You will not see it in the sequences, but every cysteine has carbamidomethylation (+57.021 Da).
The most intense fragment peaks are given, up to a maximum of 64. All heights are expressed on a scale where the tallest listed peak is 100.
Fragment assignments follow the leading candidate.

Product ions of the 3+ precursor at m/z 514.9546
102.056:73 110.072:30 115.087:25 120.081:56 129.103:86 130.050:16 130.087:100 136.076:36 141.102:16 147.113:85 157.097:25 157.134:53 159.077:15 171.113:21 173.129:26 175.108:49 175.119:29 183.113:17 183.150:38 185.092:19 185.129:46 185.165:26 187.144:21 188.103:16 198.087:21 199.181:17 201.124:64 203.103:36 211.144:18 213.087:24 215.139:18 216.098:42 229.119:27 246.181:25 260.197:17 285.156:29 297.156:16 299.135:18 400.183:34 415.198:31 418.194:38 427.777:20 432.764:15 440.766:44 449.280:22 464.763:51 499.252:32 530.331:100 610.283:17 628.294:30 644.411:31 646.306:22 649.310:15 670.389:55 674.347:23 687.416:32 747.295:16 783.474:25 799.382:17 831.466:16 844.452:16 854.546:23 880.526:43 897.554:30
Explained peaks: imm. E (102.06); y1-H2O (129.10); y1-NH3 (130.09); y1 (147.11); internal TV-CO (173.13); a2 (175.11); internal TV-H2O (183.11); internal PL-CO (183.15); b2-H2O (185.09); internal TN-CO (188.10); internal TN-H2O (198.09); internal TV (201.12); b2 (203.10); internal PL (211.14); internal TN (216.10); internal VE (229.12); y2 (246.18); internal GNL (285.16); b3-H2O (299.14); b4-H2O (400.18); b4 (418.19); y8-NH3(2+) (440.77); y8(2+) (449.28); b5-H2O (499.25); y5 (530.33); b6-H2O (628.29); b6 (646.31); y6-NH3 (670.39); y6 (687.42); y7-NH3 (783.47); y8-NH3 (880.53); y8 (897.55)
Likeliest peptide: TTNTVEPLR[Deamidated]GNLVK
ID confidence: favoured
Alternative assignments: TTNTVEPLRGN[Deamidated]LVK - outside chance
The fragments leave the site open.

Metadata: Sampled organism(s): Homo sapiens. Recorded for this sample: material: saliva; clinical group: healthy; fraction: 3. Digestion protease: trypsin. Method used for fragmentation: HCD.